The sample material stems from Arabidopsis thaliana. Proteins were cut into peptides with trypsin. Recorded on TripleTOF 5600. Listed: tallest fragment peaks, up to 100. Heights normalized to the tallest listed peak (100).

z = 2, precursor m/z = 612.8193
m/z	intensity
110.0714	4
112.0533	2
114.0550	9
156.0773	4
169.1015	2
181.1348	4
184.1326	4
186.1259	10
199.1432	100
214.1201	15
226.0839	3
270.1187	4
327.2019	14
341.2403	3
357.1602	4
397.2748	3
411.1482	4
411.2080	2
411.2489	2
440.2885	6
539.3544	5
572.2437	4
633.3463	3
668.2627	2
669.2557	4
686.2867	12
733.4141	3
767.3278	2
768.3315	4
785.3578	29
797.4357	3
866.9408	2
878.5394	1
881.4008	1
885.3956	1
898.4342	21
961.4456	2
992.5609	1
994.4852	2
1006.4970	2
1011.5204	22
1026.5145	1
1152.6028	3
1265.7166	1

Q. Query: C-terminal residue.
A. Histidine (H)

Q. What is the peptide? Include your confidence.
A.
1. NVLIVNTNSGGH	99%

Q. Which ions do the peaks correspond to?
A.
  110.0714 immonium H
  156.0773 y1
  186.1259 a2
  214.1201 b2
  270.1187 y3
  327.2019 b3
  440.2885 b4
  539.3544 b5
  572.2437 y6
  668.2627 y7-H2O
  669.2557 y7-NH3
  686.2867 y7
  767.3278 y8-H2O
  768.3315 y8-NH3
  785.3578 y8
  881.4008 y9-NH3
  898.4342 y9
  994.4852 y10-NH3
  1011.5204 y10